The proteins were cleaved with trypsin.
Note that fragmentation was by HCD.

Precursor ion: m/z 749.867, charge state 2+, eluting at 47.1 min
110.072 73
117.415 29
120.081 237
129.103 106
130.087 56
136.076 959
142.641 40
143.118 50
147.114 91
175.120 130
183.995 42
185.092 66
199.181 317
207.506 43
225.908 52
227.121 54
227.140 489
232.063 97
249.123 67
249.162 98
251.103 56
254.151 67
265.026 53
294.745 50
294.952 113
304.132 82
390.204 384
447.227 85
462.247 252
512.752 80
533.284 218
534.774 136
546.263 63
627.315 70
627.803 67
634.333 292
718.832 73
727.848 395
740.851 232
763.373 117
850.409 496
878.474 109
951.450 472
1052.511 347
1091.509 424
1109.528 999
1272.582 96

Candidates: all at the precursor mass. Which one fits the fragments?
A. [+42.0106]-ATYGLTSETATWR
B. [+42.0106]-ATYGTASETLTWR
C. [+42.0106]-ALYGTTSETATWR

Choice C, [+42.0106]-ALYGTTSETATWR. Series b and y, matched ions: 7 for A, 2 for B and 13 for C.

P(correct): 99%
Fragment matches:
* 136.08 = immonium Y
* 175.12 = y_1
* 227.14 = b_2
* 390.20 = b_3
* 447.23 = b_4
* 462.25 = y_3
* 533.28 = y_4
* 546.26 = y_10-H2O^2
* 634.33 = y_5
* 740.85 = precursor-H2O^2
* 763.37 = y_6
* 850.41 = y_7
* 951.45 = y_8
* 1052.51 = y_9
* 1091.51 = y_10-H2O
* 1109.53 = y_10
* 1272.58 = y_11